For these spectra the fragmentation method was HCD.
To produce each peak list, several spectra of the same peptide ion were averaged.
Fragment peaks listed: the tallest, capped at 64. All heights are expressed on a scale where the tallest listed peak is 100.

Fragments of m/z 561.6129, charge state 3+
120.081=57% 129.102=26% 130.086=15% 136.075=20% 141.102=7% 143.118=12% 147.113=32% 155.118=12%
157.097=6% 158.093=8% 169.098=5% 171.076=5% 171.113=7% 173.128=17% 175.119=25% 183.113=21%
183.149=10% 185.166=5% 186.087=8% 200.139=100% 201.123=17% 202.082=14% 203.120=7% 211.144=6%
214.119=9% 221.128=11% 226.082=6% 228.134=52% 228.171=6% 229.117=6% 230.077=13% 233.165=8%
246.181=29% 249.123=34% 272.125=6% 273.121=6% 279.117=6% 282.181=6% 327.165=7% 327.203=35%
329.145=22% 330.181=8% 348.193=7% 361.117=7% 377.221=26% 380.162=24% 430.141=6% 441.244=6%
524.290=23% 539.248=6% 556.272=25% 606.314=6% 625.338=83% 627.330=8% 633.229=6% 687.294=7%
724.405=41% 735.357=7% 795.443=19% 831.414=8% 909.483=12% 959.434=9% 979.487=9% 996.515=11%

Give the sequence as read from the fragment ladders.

Given a precursor m/z of 561.6129 and a charge of 3+, the neutral mass equals 1681.817 Da.

y series from the C-terminal end, starting value H2O + H+ (19.018):
y1 147.113: +128.095 = K
y2 246.181: +99.068 = V
y3 377.221: +131.040 = M
y4 524.290: +147.069 = F
y5 625.338: +101.048 = T
y6 724.405: +99.067 = V
y7 795.443: +71.038 = A
y8 909.483: +114.040 = N
y9 996.515: +87.032 = S
Last y ion to MH+: 686.31 = a stretch of undetermined residues

b ladder, read from the N-terminal end, beginning with a proton (1.007):
b2 228.134: +227.127 = a gap that fits A + R, or L/I + N, or Q + V (order open)
b3 327.203: +99.069 = V
b4 441.244: +114.041 = N
b5 556.272: +115.028 = D

The complement of y 996.515 lies 131.04 from b 556.272: M

From these steps alone: [gap 227.127]VNDMSNAVTFMVK.

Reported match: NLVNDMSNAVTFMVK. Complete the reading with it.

The gap of 227.127 is NL, calculated 227.127.
Whole peptide: calculated 1681.817 Da, measured 1681.817.

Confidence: confident
Peak labels:
| m/z | ion |
|---|---|
| 120.081 | F immonium |
| 129.102 | y1-H2O+ |
| 130.086 | y1-NH3+ |
| 143.118 | AV-CO internal |
| 147.113 | y1+ |
| 158.093 | NA-CO internal |
| 171.113 | AV internal |
| 173.128 | VT-CO internal |
| 183.113 | VT-H2O internal |
| 186.087 | NA internal |
| 200.139 | a2+ |
| 201.123 | VT internal |
| 202.082 | SN internal |
| 214.119 | VN internal |
| 221.128 | TF-CO internal |
| 228.134 | b2+ |
| 228.171 | y2-H2O+ |
| 230.077 | ND internal |
| 246.181 | y2+ |
| 249.123 | TF internal |
| 273.121 | SNA internal |
| 279.117 | FM internal |
| 327.203 | b3+ |
| 329.145 | VND internal |
| 330.181 | VTF-H2O internal |
| 348.193 | VTF internal |
| 361.117 | NDM internal |
| 377.221 | y3+ |
| 380.162 | TFM internal |
| 441.244 | b4+ |
| 524.290 | y4+ |
| 539.248 | b5-NH3+ |
| 556.272 | b5+ |
| 625.338 | y5+ |
| 724.405 | y6+ |
| 795.443 | y7+ |
| 909.483 | y8+ |
| 979.487 | y9-NH3+ |
| 996.515 | y9+ |